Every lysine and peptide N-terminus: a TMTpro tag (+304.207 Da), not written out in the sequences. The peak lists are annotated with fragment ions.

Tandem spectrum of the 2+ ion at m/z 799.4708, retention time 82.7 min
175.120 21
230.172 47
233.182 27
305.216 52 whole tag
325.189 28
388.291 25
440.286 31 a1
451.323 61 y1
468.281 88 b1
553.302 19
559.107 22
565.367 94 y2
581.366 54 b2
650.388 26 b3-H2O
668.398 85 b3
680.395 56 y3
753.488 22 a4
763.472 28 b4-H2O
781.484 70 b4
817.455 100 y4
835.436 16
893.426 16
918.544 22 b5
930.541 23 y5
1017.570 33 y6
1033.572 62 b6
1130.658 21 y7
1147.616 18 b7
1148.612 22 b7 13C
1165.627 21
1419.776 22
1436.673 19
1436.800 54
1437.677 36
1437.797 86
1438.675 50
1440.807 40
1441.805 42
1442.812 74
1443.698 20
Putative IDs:
  YLSLHDNK (prob. 99%)
Mods: only the fixed ones
Theoretical neutral mass: 1596.9121 Da
Precursor mass error: +9.4 ppm
Backbone bonds with an ion: 7 of 7
Species: Mus musculus
Order not shown by the fragments: none

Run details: Organism: Mus musculus. Conditions of this sample: run type: fraction series; material: hippocampus; fraction: 7. Digestion protease: trypsin. Mass spectrometer Orbitrap Exploris 480, fragmentation HCD.